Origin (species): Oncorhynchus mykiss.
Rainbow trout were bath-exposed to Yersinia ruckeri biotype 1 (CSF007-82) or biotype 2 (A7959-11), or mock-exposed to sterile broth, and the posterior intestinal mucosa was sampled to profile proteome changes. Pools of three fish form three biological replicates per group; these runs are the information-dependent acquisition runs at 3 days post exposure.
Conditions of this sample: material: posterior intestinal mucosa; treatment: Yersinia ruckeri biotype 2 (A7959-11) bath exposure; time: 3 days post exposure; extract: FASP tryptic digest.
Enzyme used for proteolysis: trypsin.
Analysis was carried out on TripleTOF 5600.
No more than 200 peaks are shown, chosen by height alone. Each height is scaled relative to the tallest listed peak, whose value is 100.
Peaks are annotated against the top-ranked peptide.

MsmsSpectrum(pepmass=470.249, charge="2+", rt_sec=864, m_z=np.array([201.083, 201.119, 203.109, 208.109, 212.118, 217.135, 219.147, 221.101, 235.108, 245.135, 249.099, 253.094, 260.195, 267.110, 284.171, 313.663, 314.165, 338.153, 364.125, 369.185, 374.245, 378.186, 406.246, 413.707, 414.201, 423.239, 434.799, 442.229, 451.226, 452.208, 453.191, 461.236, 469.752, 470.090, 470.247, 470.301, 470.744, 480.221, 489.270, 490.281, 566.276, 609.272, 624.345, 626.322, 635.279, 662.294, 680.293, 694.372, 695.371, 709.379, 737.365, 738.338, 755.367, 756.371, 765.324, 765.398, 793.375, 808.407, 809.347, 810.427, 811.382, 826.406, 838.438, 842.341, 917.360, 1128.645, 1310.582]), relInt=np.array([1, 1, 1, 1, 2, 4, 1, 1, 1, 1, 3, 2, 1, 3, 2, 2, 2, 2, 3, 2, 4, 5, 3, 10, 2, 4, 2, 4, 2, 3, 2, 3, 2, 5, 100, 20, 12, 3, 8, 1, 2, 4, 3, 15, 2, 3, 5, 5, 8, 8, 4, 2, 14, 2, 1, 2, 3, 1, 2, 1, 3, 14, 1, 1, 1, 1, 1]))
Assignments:
260.195: y2 +LK
374.245: y3 +N
489.270: y4 +D
245.135: y4++
626.322: y5 +H
313.663: y5++
755.367: y6 +E
378.186: y6++
826.406: y7 +A
413.707: y7++
314.165: b3 +LAE
451.226: b4 +H
680.293: b6 +DN
793.375: b7 +L
737.365: y6-H2O
738.338: y6-NH3
369.185: y6-H2O++
808.407: y7-H2O
662.294: b6-H2O
461.236: p-H2O++
470.247: p++
470.744: p++ isotope
756.371: y6 isotope
Best match: LAEHDNLK (0.99)
Elemental formula: C40H66N12O14
Theoretical neutral mass: 938.4821 Da
Backbone bonds with an ion: 7 of 7
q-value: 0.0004
Species: Oncorhynchus mykiss
Neutral mass: 938.483 Da